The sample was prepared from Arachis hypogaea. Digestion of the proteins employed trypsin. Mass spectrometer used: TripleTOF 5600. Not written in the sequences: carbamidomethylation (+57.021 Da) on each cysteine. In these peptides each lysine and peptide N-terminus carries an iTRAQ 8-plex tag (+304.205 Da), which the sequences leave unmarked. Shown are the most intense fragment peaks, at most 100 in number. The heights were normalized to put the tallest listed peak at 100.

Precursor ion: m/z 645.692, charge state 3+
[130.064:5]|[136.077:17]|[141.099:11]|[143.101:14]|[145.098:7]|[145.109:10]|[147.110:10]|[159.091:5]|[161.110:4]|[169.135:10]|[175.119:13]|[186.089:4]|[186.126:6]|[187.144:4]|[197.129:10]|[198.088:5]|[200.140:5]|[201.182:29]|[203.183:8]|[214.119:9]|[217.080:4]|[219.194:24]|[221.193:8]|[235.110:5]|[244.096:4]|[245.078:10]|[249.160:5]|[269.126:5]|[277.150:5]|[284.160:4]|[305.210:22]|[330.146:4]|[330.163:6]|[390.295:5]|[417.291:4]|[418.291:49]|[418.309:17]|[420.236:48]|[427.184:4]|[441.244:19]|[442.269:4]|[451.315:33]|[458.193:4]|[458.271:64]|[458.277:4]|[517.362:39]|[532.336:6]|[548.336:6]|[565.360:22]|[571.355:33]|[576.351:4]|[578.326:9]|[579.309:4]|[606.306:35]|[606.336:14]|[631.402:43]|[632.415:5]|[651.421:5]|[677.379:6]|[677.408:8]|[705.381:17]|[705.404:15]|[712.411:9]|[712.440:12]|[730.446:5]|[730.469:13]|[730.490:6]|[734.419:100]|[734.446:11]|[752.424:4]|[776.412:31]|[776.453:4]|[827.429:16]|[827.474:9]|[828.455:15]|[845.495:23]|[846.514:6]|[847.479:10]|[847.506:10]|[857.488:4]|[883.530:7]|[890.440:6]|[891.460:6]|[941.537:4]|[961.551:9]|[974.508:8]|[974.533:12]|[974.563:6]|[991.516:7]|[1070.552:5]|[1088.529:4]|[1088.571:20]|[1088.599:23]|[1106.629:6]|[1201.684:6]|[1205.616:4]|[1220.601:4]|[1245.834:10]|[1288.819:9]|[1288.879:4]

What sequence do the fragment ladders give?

Given a precursor m/z of 645.692 and a charge of 3+, the neutral mass equals 1934.054 Da.

y series | from C-terminus | start H2O + H+ (19.018):
y1 175.119: +156.101 = R
y 458.271: +283.152 = a gap (could be P + W, in either order)
y 571.355: +113.084 = L/I
y 734.419: +163.064 = Y
y 847.506: +113.087 = L/I
y 961.551: +114.045 = N
y 1205.616: +244.065 = a gap (could be D + E, in either order)
What is left from the last y ion to MH+: 729.45 = unidentified residues

Reading the b ions from the N-terminus, with a proton (1.007) as the start:
b1 418.291: +417.284 = L/I with the terminal +304.21
b2 517.362: +99.071 = V
b3 631.402: +114.040 = N
b4 730.469: +99.067 = V
b5 845.495: +115.026 = D
b6 974.533: +129.038 = E

What the steps support is LVNVDENLYL[283.152 Da]R; they leave the rest open. Mass does not tell L from I, so L stands for either.

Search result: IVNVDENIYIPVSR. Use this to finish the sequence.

PVS accounts for the 283.152 gap (calc. 283.153).
The whole peptide comes to 1934.078 Da, against 1934.054 measured.

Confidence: very high
Labelled peaks:
| m/z | ion |
|---|---|
| 136.077 | Imm-Y |
| 175.119 | y1 |
| 284.160 | internal PVS |
| 305.210 | tag ion |
| 390.295 | a1 |
| 418.291 | b1 |
| 441.244 | y4-NH3 |
| 458.271 | y4 |
| 517.362 | b2 |
| 571.355 | y5 |
| 631.402 | b3 |
| 730.469 | b4 |
| 734.419 | y6 |
| 845.495 | b5 |
| 847.506 | y7 |
| 961.551 | y8 |
| 974.533 | b6 |
| 1088.599 | b7 |
| 1201.684 | b8 |
| 1205.616 | y10 |